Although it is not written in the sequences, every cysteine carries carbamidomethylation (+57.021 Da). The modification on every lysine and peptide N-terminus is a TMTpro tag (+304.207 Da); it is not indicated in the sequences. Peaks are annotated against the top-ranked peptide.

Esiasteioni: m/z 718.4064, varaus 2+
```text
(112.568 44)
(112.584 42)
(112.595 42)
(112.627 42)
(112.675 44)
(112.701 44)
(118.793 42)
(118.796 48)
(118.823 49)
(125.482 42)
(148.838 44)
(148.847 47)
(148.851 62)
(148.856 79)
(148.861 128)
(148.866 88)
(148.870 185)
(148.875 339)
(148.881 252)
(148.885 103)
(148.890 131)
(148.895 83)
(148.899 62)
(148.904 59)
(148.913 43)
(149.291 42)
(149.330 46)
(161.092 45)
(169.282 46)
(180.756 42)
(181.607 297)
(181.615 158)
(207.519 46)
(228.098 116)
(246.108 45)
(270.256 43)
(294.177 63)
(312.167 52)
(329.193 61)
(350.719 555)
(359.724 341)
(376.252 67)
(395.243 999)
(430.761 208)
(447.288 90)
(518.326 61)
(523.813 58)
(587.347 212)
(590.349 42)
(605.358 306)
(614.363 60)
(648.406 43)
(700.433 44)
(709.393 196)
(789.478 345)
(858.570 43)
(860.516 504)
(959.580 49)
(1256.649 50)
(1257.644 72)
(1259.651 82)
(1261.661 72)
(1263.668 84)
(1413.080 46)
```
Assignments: 161.092 [y2], 228.098 [internal SGT-H2O], 246.108 [internal SGT], 376.252 [b1], 447.288 [b2], 518.326 [b3], 587.347 [b4-H2O], 605.358 [b4], 700.433 [b5-H2O], 789.478 [b6], 860.516 [b7], 959.580 [b8]
Best match: AAASLAAVSGTAAA (99%)
PTMs: only the fixed ones; Explained intensity: 24%; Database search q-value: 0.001; Species: Homo sapiens; Termini: one end was not made by the enzyme; Stretches of unproven order: L5-A6, S9-A12

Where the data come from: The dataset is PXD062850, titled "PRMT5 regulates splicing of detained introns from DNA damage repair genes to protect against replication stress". The origin of the sample is Homo sapiens. Conditions of this sample: material: Merkel cell carcinoma cells. Peptides were produced with trypsin as the protease. Instrument used: Orbitrap Eclipse. Fragmentation used: HCD.